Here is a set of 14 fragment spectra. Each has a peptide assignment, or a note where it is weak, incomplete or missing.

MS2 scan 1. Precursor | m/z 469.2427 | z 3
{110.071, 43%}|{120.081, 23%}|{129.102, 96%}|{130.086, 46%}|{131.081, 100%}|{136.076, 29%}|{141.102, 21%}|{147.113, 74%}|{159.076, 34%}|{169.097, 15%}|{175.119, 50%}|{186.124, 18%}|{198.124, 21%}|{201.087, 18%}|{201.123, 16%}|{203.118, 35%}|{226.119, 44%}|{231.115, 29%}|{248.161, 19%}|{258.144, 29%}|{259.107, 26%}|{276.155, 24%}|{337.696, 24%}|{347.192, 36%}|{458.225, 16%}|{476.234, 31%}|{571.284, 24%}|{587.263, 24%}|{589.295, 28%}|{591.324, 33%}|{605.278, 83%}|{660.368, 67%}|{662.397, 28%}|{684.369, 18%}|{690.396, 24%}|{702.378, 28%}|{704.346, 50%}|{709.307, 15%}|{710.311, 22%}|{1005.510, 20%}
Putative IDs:
#1 SAGK[Carbamidomethyl]TSLVEEAEK	likely
Peak assignments:
  129.102 y1-H2O+
  130.086 y1-NH3+
  131.081 a2+
  147.113 y1+
  159.076 b2+
  201.087 int(EA)
  201.123 int(SL)
  258.144 y2-H2O+
  276.155 y2+
  347.192 y3+
  458.225 y4-H2O+
  476.234 y4+
  571.284 b6-H2O+
  587.263 y5-H2O+
  589.295 b6+
  605.278 y5+
  684.369 b7-H2O+
  702.378 b7+
  704.346 y6+
  1005.510 y9+

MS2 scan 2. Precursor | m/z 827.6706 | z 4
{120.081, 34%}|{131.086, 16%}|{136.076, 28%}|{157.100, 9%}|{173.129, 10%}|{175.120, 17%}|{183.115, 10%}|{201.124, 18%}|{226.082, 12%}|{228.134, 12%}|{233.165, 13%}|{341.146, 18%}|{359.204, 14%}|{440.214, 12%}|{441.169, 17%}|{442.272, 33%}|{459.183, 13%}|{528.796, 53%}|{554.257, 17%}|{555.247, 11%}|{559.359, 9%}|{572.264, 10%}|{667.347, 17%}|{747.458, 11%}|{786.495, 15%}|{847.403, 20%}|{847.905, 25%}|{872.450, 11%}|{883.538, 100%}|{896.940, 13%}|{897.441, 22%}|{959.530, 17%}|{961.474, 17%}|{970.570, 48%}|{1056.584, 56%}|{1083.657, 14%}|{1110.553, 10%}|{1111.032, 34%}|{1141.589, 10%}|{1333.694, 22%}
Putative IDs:
#1 [Acetyl]-NSNTLLNLDPENVVFYVGGYPPDFKLPSR	unlikely
Peak assignments:
  120.081 imm F
  136.076 imm Y
  175.120 y1+
  226.082 b2-H2O+
  228.134 y4-NH3++
  341.146 int(PEN)
  359.204 y3+
  440.214 int(NLDP)
  441.169 b4-H2O+
  459.183 b4+
  528.796 y9++
  554.257 b5-H2O+
  555.247 b5-NH3+
  572.264 b5+
  667.347 y12++
  747.458 y6+
  959.530 y8+
  1056.584 y9+
  1333.694 y12+

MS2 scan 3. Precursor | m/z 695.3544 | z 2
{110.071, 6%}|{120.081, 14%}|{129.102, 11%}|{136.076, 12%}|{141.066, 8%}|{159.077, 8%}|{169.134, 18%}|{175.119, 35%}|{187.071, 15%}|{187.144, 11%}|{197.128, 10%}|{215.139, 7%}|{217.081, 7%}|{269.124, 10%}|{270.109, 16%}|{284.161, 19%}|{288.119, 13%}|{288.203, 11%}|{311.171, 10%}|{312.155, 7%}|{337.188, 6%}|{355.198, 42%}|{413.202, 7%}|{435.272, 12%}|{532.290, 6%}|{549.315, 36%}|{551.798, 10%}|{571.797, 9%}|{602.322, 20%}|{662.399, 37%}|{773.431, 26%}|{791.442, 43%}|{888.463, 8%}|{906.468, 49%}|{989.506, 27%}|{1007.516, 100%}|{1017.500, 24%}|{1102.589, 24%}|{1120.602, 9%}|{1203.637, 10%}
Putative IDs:
#1 ADTLT[Dehydrated]DEINFLR	possible
Peak assignments:
  120.081 imm F
  159.077 a2+
  169.134 int(LT[Dehydrated]-CO)
  175.119 y1+
  187.071 b2+
  187.144 int(TL-CO)
  197.128 int(LT[Dehydrated])
  215.139 int(TL)
  217.081 int(DT)
  270.109 b3-H2O+
  288.119 b3+
  288.203 y2+
  312.155 int(LT[Dehydrated]D)
  413.202 int(DTLT[Dehydrated])
  435.272 y3+
  532.290 y4-NH3+
  549.315 y4+
  551.798 y9++
  602.322 y10++
  662.399 y5+
  773.431 y6-H2O+
  791.442 y6+
  888.463 y7-H2O+
  906.468 y7+
  989.506 y8+
  1102.589 y9+
  1203.637 y10+

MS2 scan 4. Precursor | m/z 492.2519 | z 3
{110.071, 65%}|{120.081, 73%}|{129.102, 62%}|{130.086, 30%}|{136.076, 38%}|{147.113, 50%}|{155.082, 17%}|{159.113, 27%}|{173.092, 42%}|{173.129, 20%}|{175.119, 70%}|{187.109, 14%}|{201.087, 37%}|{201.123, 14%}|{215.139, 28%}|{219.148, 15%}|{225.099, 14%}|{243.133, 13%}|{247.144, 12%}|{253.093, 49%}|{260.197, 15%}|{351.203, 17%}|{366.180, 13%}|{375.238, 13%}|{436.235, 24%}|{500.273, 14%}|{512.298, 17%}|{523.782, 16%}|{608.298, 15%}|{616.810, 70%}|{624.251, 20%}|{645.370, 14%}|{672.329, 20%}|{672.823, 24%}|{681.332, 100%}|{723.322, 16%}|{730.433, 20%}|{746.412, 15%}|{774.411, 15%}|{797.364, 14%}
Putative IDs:
#1 IEADRSYQHSLR	confident
Calculated monoisotopic mass: 1473.7324 Da; Bonds covered: 7 of 11; Taxon: Homo sapiens
Peak assignments:
  110.071 imm H
  136.076 imm Y
  173.092 int(EA-CO)
  173.129 int(SL-CO)
  175.119 y1+
  201.087 int(EA)
  201.123 int(SL)
  215.139 a2+
  225.099 int(HS)
  243.133 b2+
  375.238 y3+
  512.298 y4+
  523.782 y8++
  608.298 y10-NH3++
  616.810 y10++
  672.329 b6+
  672.823 y11-NH3++
  681.332 y11++

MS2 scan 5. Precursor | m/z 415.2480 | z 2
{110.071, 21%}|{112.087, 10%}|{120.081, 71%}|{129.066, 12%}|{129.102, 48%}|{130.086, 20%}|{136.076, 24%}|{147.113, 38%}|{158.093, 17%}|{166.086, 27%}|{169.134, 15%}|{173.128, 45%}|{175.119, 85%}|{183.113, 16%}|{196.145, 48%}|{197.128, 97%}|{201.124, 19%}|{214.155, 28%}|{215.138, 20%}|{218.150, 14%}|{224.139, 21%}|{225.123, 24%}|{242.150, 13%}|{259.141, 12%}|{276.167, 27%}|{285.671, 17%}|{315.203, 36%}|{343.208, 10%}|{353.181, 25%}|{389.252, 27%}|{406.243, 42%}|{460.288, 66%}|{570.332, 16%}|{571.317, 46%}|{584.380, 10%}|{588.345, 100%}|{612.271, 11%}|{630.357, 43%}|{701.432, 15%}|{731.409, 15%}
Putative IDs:
#1 QIAQITR	probable
Calculated monoisotopic mass: 828.4818 Da; Bonds covered: 5 of 6
Peak assignments:
  112.087 imm R-NH3
  158.093 y1-NH3+
  175.119 y1+
  214.155 a2+
  224.139 b2-H2O+
  225.123 b2-NH3+
  242.150 b2+
  259.141 y2-NH3+
  276.167 y2+
  285.671 y5-H2O++
  389.252 y3+
  406.243 precursor-H2O++
  570.332 y5-H2O+
  571.317 y5-NH3+
  588.345 y5+
  701.432 y6+

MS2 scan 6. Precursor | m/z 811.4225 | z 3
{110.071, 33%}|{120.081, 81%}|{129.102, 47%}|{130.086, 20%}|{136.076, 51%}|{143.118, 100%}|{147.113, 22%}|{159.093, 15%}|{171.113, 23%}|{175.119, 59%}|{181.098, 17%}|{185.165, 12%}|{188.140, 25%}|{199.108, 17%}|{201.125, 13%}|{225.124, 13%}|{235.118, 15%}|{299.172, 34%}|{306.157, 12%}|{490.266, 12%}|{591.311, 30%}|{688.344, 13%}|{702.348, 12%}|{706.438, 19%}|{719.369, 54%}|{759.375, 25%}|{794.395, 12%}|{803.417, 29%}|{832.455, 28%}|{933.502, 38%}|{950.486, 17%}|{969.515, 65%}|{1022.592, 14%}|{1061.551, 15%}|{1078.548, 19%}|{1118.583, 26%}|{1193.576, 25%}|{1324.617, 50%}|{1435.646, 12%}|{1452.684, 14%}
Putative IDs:
#1 [Formyl]-VPTQPHAPIPTFGQTIQTTVDR	probable
Calculated monoisotopic mass: 2431.2496 Da; Bonds covered: 11 of 21; Taxon: Homo sapiens
Peak assignments:
  110.071 imm H
  120.081 imm F
  171.113 int(PT-CO)
  175.119 y1+
  181.098 int(PT-H2O)
  199.108 int(PT)
  201.125 int(TV)
  225.124 b2+
  235.118 int(PH)
  306.157 int(PHA)
  490.266 y4+
  591.311 y5+
  688.344 b6+
  702.348 y6-NH3+
  719.369 y6+
  759.375 b7+
  832.455 y7+
  933.502 y8+
  969.515 b9+
  1118.583 y10+

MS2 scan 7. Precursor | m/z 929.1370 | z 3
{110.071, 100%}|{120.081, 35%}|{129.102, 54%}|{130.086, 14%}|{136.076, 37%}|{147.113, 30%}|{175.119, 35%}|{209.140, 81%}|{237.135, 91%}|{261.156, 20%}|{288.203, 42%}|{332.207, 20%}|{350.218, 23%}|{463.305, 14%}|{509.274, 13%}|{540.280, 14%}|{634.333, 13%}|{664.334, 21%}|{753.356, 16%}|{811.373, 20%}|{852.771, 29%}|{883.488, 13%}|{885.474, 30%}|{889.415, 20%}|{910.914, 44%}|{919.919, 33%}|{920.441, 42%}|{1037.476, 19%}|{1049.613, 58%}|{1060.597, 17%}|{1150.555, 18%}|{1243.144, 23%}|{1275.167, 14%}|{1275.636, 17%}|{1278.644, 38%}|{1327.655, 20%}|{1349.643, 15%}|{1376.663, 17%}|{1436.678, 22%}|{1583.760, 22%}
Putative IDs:
#1 MPHVQYIHTEASESLC[Carbamidomethyl]GLKLEVNK at M+2	possible
Peak assignments:
  110.071 imm H
  129.102 y1-H2O+
  130.086 y1-NH3+
  136.076 imm Y
  147.113 y1+
  261.156 y2+
  753.356 b13-H2O++
  1060.597 y9+
  1376.663 b12-H2O+

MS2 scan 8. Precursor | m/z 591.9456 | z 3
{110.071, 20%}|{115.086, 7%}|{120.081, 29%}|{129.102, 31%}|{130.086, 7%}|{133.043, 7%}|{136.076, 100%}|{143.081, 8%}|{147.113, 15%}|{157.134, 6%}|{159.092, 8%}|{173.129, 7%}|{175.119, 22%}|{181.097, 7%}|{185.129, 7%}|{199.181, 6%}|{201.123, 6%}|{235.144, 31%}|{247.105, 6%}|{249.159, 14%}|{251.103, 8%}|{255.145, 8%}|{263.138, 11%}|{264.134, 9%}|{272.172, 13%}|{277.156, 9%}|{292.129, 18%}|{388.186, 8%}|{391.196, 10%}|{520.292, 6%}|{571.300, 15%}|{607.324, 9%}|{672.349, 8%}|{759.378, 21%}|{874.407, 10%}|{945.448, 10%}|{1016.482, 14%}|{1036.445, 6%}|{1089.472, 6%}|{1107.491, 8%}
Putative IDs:
#1 VYQYLAADC[Carbamidomethyl]T[Dehydrated]STFPR	likely
#2 VYQYLAAD[Dehydrated]C[Carbamidomethyl]TSTFPR	unlikely
#3 VYQYLAADC[Carbamidomethyl]TS[Dehydrated]TFPR	unlikely
The doubt is over which residue is modified.
Taxon: Homo sapiens
Peak assignments, assuming the first:
  115.086 int(AA-CO)
  120.081 imm F
  133.043 imm C(cam)
  136.076 imm Y
  143.081 int(AA)
  157.134 int(LA-CO)
  175.119 y1+
  185.129 int(LA)
  235.144 a2+
  249.159 int(YL-CO)
  255.145 y2-NH3+
  263.138 b2+
  264.134 int(YQ-CO)
  272.172 y2+
  277.156 int(YL)
  292.129 int(YQ)
  391.196 b3+
  520.292 y4+
  607.324 y5+
  672.349 y6-H2O+
  1036.445 y9+
  1089.472 y10-H2O+
  1107.491 y10+

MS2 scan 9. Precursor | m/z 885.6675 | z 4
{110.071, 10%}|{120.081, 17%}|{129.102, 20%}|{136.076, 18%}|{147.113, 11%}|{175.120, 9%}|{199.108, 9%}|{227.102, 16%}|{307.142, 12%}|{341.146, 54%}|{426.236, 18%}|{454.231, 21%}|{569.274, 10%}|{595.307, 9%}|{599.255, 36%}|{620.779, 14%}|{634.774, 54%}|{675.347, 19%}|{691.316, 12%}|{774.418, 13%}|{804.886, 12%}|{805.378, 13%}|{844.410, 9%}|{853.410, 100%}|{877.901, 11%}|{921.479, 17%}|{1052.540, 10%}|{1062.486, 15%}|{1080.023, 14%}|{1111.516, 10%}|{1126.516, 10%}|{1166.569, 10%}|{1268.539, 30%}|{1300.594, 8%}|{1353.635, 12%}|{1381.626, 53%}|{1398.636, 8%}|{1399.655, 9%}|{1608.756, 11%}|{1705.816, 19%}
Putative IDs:
#1 S[Formyl]HC[Carbamidomethyl]IAEVEKDAIPENLPPLTADFAEDKDVC[Carbamidomethyl]K	unlikely
#2 SHC[Carbamidomethyl]IAEVEK[Formyl]DAIPENLPPLTADFAEDKDVC[Carbamidomethyl]K	unlikely
The doubt is over which residue is modified.
Peak assignments, assuming the first:
  110.071 imm H
  120.081 imm F
  129.102 y1-H2O+
  147.113 y1+
  199.108 int(PE-CO)
  227.102 int(PE)
  307.142 y2+
  341.146 int(PEN)
  454.231 int(IPEN)
  569.274 y15+++
  595.307 int(PPLTAD)
  599.255 b10++
  634.774 b11++
  691.316 b12++
  804.886 y14++
  844.410 y15-H2O++
  853.410 y15++
  1080.023 y19++
  1111.516 y9+
  1268.539 b11+
  1381.626 b12+
  1398.636 y12+
  1608.756 y14+
  1705.816 y15+

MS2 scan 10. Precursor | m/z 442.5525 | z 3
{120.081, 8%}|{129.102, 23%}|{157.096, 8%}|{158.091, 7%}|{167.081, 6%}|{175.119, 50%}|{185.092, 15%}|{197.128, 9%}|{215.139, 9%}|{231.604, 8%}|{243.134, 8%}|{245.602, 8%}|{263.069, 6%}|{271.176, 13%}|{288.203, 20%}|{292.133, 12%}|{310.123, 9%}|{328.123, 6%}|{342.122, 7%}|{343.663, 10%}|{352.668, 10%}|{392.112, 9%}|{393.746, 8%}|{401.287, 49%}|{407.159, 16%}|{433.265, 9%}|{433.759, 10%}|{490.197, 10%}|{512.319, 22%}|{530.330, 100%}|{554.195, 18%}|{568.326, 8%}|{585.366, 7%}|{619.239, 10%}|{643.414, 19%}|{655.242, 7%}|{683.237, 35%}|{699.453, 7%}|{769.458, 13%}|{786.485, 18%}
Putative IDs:
#1 M[Dioxidation]KDM[Oxidation]ELELLR	probable
Calculated monoisotopic mass: 1324.6367 Da; Bonds covered: 8 of 9; Taxon: Homo sapiens
Peak assignments:
  158.091 y1-NH3+
  175.119 y1+
  215.139 int(EL-CO)
  243.134 int(EL)
  263.069 int(DM[Oxidation])
  271.176 y2-NH3+
  288.203 y2+
  292.133 b2+
  342.122 b5++
  392.112 int(DM[Oxidation]E)
  401.287 y3+
  407.159 b3+
  490.197 b4-CH4SO+
  512.319 y4-H2O+
  530.330 y4+
  554.195 b4+
  619.239 b5-CH4SO+
  643.414 y5+
  655.242 a5+
  683.237 b5+

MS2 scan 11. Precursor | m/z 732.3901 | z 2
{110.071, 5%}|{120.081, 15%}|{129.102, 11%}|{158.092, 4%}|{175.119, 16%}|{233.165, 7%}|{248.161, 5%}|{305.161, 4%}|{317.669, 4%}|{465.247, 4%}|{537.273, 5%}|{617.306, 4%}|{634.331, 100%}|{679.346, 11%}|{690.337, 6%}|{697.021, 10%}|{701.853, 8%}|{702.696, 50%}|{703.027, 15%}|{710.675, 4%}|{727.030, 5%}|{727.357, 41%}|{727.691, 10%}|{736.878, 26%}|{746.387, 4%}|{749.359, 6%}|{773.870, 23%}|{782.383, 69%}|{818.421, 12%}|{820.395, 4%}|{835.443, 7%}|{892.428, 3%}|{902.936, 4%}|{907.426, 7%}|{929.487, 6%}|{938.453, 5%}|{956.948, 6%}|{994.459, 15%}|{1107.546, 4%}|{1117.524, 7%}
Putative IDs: unassigned

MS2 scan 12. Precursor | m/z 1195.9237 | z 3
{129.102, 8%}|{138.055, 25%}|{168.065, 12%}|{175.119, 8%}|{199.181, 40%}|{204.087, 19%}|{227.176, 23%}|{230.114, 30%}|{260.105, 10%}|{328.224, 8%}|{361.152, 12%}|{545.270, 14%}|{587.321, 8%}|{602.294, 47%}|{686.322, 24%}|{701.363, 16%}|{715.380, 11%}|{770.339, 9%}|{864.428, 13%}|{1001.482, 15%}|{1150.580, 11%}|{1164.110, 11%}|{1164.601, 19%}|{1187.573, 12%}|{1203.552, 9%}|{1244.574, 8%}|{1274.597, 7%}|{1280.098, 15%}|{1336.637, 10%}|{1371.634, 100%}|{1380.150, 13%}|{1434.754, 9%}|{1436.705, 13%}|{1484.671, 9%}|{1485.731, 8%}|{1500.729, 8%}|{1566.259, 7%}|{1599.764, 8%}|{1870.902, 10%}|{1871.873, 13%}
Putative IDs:
#1 LITQMQLSLAESEASLGNTNIPASDHYVGPN[Ammonia-loss]GFK	unlikely
Peak assignments:
  129.102 y1-H2O+
  199.181 a2+
  227.176 b2+
  230.114 int(TQ)
  260.105 int(QM)
  328.224 b3+
  361.152 int(TQM)
  545.270 y5+
  587.321 b5+
  602.294 y6+
  686.322 y13++
  701.363 y7+
  715.380 b6+
  864.428 y8+
  1001.482 y9+
  1203.552 y11+
  1274.597 y12+
  1371.634 y13+
  1870.902 y18+

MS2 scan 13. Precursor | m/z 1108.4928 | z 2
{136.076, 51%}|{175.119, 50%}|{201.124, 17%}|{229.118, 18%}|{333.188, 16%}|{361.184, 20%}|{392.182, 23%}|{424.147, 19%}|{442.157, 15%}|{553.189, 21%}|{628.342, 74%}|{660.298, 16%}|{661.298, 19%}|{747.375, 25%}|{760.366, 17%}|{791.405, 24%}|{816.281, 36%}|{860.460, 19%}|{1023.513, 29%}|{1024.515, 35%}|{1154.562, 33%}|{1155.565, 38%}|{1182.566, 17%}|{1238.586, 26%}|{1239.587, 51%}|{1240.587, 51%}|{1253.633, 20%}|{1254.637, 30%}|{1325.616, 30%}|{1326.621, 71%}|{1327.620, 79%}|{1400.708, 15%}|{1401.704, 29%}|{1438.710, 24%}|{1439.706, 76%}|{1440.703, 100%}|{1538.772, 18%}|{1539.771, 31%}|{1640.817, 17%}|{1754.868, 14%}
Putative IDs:
#1 EN[Ammonia-loss]GGTENMFVMYLGNKDASR	unlikely
Peak assignments:
  136.076 imm Y
  175.119 y1+
  333.188 y3+
  424.147 b5-H2O+
  442.157 b5+
  553.189 b6-H2O+
  747.375 y7+
  816.281 b8+
  860.460 y8+
  1023.513 y9+
  1024.515 y9+ 13C
  1154.562 y10+
  1155.565 y10+ 13C
  1253.633 y11+
  1254.637 y11+ 13C
  1400.708 y12+

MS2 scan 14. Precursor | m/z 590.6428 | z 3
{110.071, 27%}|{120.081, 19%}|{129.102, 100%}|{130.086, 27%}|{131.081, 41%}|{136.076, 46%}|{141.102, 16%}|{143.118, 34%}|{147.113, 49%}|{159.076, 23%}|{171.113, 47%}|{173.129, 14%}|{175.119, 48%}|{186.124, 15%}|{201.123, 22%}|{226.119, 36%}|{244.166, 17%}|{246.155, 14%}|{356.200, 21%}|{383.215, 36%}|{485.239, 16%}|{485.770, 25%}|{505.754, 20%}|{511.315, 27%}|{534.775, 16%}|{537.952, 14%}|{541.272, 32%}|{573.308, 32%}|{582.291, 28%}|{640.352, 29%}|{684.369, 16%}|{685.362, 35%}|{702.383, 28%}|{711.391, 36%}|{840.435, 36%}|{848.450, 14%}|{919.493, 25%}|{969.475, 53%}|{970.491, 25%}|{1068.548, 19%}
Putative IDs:
#1 SAGK[Carbamidomethyl]TSLVEEAEKHAR	likely
Peak assignments:
  110.071 imm H
  131.081 a2+
  159.076 b2+
  173.129 int(SL-CO)
  175.119 y1+
  201.123 int(SL)
  246.155 y2+
  356.200 y6++
  383.215 y3+
  485.239 y8++
  511.315 y4+
  534.775 y9++
  537.952 y14+++
  640.352 y5+
  684.369 b7-H2O+
  685.362 y12++
  702.383 b7+
  711.391 y6+
  840.435 y7+
  969.475 y8+
  1068.548 y9+

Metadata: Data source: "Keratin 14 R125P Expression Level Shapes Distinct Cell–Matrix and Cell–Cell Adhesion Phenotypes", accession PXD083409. The biological source of the sample is Homo sapiens. Recorded for this sample: material: integrin adhesion complexes from keratinocytes; time: 72 h culture; extract: DTBP-crosslinked integrin adhesion complex isolation, in-gel trypsin digestion. Peptides were generated by digestion with trypsin. The spectra were recorded on Q Exactive HF.